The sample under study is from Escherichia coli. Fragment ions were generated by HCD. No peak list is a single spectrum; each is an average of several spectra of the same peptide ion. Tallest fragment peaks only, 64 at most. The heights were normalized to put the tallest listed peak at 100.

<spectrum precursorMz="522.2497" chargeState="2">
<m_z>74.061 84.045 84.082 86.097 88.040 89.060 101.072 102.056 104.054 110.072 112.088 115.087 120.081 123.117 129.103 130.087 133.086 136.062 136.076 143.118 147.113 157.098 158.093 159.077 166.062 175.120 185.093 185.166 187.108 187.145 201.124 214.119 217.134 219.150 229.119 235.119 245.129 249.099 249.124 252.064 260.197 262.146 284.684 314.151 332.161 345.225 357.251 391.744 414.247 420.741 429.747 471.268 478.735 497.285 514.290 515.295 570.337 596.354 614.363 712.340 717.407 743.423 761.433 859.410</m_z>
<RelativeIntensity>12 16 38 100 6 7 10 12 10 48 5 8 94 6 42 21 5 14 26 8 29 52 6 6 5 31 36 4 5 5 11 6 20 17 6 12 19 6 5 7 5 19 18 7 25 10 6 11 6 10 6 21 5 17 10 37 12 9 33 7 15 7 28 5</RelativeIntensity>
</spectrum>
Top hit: SPFVTS(+79.97)GIR
Conf.: very likely, 90%
Other candidates: SPFVT(+79.97)SGIR, long shot, 10%
Modified residues: phosphorylation on S6
Chemical formula: C43H71N12O16P
Bonds covered: 5 of 8
Protein match: Serine hydroxymethyltransferase (glyA, P0A825)
Order taken from the database: V4-S6, G7-I8
What each peak is (best match):
74.061 → imm(T)
86.097 → imm(L/I)
112.088 → imm(R-NH3)
120.081 → imm(F)
157.098 → a2
158.093 → y1-NH3
175.120 → y1
185.093 → b2
201.124 → int VT
217.134 → int PF-CO
245.129 → int PF
314.151 → b3-H2O
332.161 → b3
345.225 → y3
414.247 → y4-H3PO4
429.747 → y8-H3PO4^2+
478.735 → y8^2+
515.295 → y5-H3PO4
614.363 → y6-H3PO4
712.340 → y6
761.433 → y7-H3PO4
859.410 → y7